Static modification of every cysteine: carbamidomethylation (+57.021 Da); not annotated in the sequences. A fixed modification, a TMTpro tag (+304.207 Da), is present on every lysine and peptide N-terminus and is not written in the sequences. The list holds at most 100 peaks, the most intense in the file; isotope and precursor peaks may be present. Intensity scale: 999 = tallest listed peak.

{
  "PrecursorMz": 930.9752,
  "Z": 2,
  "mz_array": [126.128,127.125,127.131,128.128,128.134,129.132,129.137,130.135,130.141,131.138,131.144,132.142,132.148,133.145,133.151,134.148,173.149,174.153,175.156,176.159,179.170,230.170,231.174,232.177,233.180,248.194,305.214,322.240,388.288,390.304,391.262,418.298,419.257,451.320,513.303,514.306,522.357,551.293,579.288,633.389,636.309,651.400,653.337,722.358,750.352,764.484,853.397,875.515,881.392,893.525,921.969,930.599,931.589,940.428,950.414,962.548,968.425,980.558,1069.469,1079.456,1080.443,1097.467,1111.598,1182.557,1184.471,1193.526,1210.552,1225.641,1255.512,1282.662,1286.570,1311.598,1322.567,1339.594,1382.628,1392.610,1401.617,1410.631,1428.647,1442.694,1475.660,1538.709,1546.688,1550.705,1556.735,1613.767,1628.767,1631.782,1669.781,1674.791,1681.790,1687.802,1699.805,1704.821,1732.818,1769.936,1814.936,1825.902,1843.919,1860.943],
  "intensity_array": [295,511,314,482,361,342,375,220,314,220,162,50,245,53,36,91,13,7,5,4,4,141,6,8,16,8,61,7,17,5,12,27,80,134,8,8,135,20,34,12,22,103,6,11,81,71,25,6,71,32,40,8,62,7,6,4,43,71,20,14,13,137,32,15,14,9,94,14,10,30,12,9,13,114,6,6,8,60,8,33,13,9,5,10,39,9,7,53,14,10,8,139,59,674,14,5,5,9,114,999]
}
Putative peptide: NCGNMSEIEAK
Reliability: 99%
Elemental formula: C64[13C]14H131N17[15N]4O26S2
Error: -0.4 ppm
Intensity explained: 81%
Backbone bonds with an ion: 10 of 10
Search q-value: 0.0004
Protein match: Talin-1 isoform X1 (TLN1, A0A9F2WIY9)
Location: 285-295
Organism: Python bivittatus
Order taken from the database: none
Identified fragments:
  126.128 reporter
  127.125 reporter
  127.131 reporter
  128.128 reporter
  128.134 reporter
  129.132 reporter
  129.137 reporter
  130.135 reporter
  130.141 reporter
  131.138 reporter
  131.144 reporter
  132.142 reporter
  132.148 reporter
  133.145 reporter
  133.151 reporter
  134.148 reporter
  305.214 tag ion
  391.262 a1
  419.257 b1
  451.320 y1
  522.357 y2
  551.293 a2
  579.288 b2
  633.389 y3-H2O
  636.309 b3
  651.400 y3
  722.358 a4
  750.352 b4
  764.484 y4
  853.397 a5
  875.515 y5-H2O
  881.392 b5
  893.525 y5
  921.969 prec-H2O++
  940.428 a6
  950.414 b6-H2O
  962.548 y6-H2O
  968.425 b6
  980.558 y6
  1069.469 a7
  1079.456 b7-H2O
  1080.443 b7-NH3
  1097.467 b7
  1111.598 y7
  1182.557 a8
  1193.526 b8-NH3
  1210.552 b8
  1225.641 y8
  1282.662 y9
  1311.598 a9
  1322.567 b9-NH3
  1339.594 b9
  1382.628 a10
  1392.610 b10-H2O
  1410.631 b10
  1442.694 y10
  1860.943 prec

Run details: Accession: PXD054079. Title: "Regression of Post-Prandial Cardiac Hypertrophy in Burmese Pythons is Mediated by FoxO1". The sample under study is from Python bivittatus. Sample details: material: heart ventricle tissue; mixed: pooled feeding timepoints (TMT multiplex). Cleavage enzyme: trypsin. For these measurements the instrument was Q Exactive HF-X. Note that fragments of known charge are reported as if singly charged.